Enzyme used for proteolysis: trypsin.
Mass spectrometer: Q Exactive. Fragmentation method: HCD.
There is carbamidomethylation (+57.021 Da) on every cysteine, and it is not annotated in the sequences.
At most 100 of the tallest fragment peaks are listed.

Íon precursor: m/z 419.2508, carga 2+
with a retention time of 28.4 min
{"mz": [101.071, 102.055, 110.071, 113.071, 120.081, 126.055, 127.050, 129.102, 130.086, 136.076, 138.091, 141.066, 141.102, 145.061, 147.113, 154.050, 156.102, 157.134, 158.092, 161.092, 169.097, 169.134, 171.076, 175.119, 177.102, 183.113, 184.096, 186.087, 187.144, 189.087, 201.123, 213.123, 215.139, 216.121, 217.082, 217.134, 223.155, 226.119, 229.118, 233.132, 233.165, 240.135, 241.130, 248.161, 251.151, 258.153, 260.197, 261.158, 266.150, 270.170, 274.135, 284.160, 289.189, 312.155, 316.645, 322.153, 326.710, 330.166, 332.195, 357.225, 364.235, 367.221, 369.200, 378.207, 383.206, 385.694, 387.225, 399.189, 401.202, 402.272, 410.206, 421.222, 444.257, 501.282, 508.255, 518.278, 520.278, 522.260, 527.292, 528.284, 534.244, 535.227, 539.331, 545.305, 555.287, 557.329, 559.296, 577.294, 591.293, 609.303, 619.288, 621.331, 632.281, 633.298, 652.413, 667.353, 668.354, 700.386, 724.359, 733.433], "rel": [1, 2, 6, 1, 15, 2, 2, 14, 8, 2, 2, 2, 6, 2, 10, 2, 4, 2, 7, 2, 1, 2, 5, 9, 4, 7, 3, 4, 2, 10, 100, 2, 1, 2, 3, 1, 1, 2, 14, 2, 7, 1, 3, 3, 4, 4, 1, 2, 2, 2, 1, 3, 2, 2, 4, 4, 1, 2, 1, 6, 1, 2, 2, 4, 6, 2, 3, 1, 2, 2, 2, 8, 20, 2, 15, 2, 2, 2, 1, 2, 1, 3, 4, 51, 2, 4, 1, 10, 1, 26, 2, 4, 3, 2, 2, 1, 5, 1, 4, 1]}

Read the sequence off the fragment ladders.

The precursor's neutral mass is 836.487 Da, given m/z 419.2508 and charge 2+.

y series read C-terminus first; origin at water plus a proton (19.018):
y1 147.113: +128.095 = K
y3 289.189: +142.076 = possibly A + A
y4 402.272: +113.083 = L/I
y5 539.331: +137.059 = H
y6 652.413: +113.082 = L/I
From the last y ion to the intact peptide (MH+): 185.08 = a gap, perhaps A + N, or G + Q

The steps fix [185.08 Da]LHL[142.076 Da]K, where a mass stands for residues that they leave open. L is written for L/I.

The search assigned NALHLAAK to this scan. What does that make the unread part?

185.08 Da is NA, whose residues add up to 185.080.
142.076 Da is AA, whose residues add up to 142.074.
The whole peptide comes to 836.487 Da, against 836.487 measured.

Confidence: 0.98
Peak assignments: 147.113 [y1]; 289.189 [y3]; 402.272 [y4]; 539.331 [y5]; 270.170 [y5^2+]; 652.413 [y6]; 326.710 [y6^2+]; 186.087 [b2]; 129.102 [y1-H2O]; 130.086 [y1-NH3]; 201.123 [y2-NH3]; 158.092 [a2]; 364.235 [LHL internal]; 110.071 [imm. H]